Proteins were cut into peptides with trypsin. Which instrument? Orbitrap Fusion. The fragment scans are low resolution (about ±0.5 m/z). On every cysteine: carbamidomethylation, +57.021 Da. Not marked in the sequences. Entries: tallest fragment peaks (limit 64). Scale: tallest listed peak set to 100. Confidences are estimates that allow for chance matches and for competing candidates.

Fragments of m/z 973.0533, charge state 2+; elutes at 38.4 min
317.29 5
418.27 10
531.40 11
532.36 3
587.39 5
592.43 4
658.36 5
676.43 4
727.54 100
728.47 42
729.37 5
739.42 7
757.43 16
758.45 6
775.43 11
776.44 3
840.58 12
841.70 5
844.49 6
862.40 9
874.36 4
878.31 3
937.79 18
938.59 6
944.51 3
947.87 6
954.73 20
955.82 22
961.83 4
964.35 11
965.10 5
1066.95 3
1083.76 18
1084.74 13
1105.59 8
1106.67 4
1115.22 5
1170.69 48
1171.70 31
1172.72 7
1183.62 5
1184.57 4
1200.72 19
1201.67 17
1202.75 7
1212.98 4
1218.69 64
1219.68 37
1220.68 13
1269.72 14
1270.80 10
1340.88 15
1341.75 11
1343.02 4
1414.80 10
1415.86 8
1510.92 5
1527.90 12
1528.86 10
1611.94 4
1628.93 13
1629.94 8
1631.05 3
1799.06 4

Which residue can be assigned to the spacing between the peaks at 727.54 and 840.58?
Peak-to-peak difference 113.04; matches leucine or isoleucine (L/I), residue mass 113.08.

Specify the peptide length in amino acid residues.
Its length is 19 residues.

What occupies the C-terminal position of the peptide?
Lysine, i.e. K.

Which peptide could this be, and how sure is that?
1) GTIFSVAVSENIPVLTGLK | firm

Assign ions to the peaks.
317.29 (y3) | 418.27 (y4) | 531.40 (y5) | 532.36 (y5 isotope) | 587.39 (b6-18) | 658.36 (b7-18) | 676.43 (b7) | 727.54 (y7) | 728.47 (y7 isotope) | 757.43 (b8-18) | 775.43 (b8) | 776.44 (b8 isotope) | 840.58 (y8) | 841.70 (y8 isotope) | 844.49 (b9-18) | 862.40 (b9) | 944.51 (y18(2+)) | 954.73 (y9) | 964.35 (p-18(2+)) | 1083.76 (y10) | 1084.74 (y10 isotope) | 1105.59 (b11) | 1106.67 (b11 isotope) | 1170.69 (y11) | 1171.70 (y11 isotope) | 1200.72 (b12-18) | 1218.69 (b12) | 1219.68 (b12 isotope) | 1269.72 (y12) | 1270.80 (y12 isotope) | 1340.88 (y13) | 1341.75 (y13 isotope) | 1414.80 (b14) | 1415.86 (b14 isotope) | 1510.92 (b15-17) | 1527.90 (b15) | 1528.86 (b15 isotope) | 1611.94 (b16-17) | 1628.93 (b16) | 1629.94 (b16 isotope) | 1799.06 (b18)

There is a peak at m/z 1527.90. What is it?
m/z 1527.90 is identified as b15, representing the first 15 residues (GTIFSVAVSENIPVL), charge 1+.

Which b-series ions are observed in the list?
b7, b8, b9, b11, b12, b14, b15, b16 and b18.

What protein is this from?
Beta sliding clamp (dnaN, A0ABT5UTR5), residues 140 to 158; number of other genes with the same peptide: 1.

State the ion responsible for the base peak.
The identity of the m/z 727.54 peak is y7: the last 7 residues (PVLTGLK), charge 1+.